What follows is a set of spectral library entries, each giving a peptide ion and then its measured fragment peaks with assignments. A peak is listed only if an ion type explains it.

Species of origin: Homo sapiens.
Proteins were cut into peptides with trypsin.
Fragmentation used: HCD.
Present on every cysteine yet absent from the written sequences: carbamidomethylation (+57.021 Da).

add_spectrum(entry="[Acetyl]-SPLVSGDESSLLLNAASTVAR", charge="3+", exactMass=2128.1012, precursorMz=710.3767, ms2=[
    (158.092, 3, "y1-NH3"),
    (175.119, 11, "y1"),
    (209.092, 6, "b2-H2O"),
    (227.175, 3, "internal LL"),
    (228.135, 4, "internal LN"),
    (246.156, 4, "y2"),
    (322.177, 18, "b3-H2O"),
    (421.244, 15, "b4-H2O"),
    (446.271, 5, "y4"),
    (533.305, 39, "y5"),
    (604.344, 50, "y6"),
    (675.381, 36, "y7"),
    (772.392, 6, "y8-NH3"),
    (789.424, 100, "y8"),
    (809.379, 6, "b8-H2O"),
    (885.480, 16, "y9-NH3"),
    (902.506, 43, "y9"),
    (983.438, 12, "b10-H2O"),
    (1001.448, 15, "b10"),
    (1096.521, 12, "b11-H2O"),
    (1114.523, 10, "b11")
])
Confidence: high, 99%

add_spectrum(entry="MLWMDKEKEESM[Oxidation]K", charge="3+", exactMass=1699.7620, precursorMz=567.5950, ms2=[
    (104.053, 29, "M immonium"),
    (129.103, 19, "y1-H2O"),
    (130.087, 3, "y1-NH3"),
    (147.113, 5, "y1"),
    (159.092, 32, "W immonium"),
    (217.137, 100, "a2"),
    (244.130, 3, "internal DK"),
    (245.132, 15, "b2"),
    (272.176, 6, "internal LW-CO"),
    (290.132, 8, "internal WM-CO"),
    (294.149, 3, "y2"),
    (300.171, 7, "internal LW"),
    (317.182, 4, "y3-CH4SO"),
    (318.127, 3, "internal WM"),
    (381.181, 7, "y3"),
    (431.211, 4, "b3"),
    (433.156, 3, "internal WMD"),
    (486.219, 2, "y11³⁺"),
    (510.223, 4, "y4"),
    (512.753, 6, "y8²⁺"),
    (538.268, 4, "y9-CH4SO²⁺"),
    (570.267, 8, "y9²⁺"),
    (603.787, 13, "y10-CH4SO²⁺"),
    (626.781, 3, "y10-H2O²⁺"),
    (635.787, 22, "y10²⁺"),
    (639.264, 5, "y5"),
    (696.827, 31, "y11-CH4SO²⁺"),
    (703.361, 3, "y6-CH4SO"),
    (719.823, 4, "y11-H2O²⁺"),
    (720.316, 9, "y11-NH3²⁺"),
    (728.826, 49, "y11²⁺"),
    (753.369, 12, "y12-CH4SO²⁺"),
    (767.361, 5, "y6"),
    (785.368, 13, "y12²⁺"),
    (832.404, 4, "y7-CH4SO"),
    (896.402, 5, "y7"),
    (960.499, 3, "y8-CH4SO"),
    (1024.498, 3, "y8"),
    (1075.530, 7, "y9-CH4SO"),
    (1139.525, 9, "y9"),
    (1206.565, 3, "y10-CH4SO"),
    (1270.564, 3, "y10")
])
Confidence: high, 99%